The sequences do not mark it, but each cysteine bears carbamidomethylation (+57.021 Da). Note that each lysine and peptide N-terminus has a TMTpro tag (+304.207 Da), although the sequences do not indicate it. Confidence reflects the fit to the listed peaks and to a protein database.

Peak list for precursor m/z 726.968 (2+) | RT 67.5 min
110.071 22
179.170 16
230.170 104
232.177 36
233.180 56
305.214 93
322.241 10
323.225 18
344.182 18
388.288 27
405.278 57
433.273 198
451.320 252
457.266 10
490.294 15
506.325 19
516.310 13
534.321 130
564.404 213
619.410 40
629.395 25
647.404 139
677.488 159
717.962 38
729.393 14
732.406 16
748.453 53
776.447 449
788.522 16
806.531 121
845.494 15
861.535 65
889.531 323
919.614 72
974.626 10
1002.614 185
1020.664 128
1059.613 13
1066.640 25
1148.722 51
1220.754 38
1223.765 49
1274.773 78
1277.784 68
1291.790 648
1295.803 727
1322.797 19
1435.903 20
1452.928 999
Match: QTLEILK 0.80; alternatively QTIELLK 0.15
Neutral mass: 1451.921 Da
Identified fragments for the first candidate: 305.214: tag ion, 344.182: int TLE, 405.278: a1, 433.273: b1, 451.320: y1, 457.266: int TLEI, 506.325: a2, 516.310: b2-18, 534.321: b2, 564.404: y2, 619.410: a3, 629.395: b3-18, 647.404: b3, 677.488: y3, 717.962: precursor-18(2+), 748.453: a4, 776.447: b4, 788.522: y4-18, 806.531: y4, 861.535: a5, 889.531: b5, 919.614: y5, 974.626: a6, 1002.614: b6, 1020.664: y6, 1452.928: precursor

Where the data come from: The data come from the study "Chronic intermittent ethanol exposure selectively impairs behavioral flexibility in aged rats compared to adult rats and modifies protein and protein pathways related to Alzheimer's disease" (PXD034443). Organism(s): Rattus norvegicus. Sample conditions: material: hippocampus; time: aged (70 weeks old at start); tmt mix: ethanol gavage and water gavage rats; fraction: 8. Digestion was done with trypsin. Source instrument: Q Exactive HF.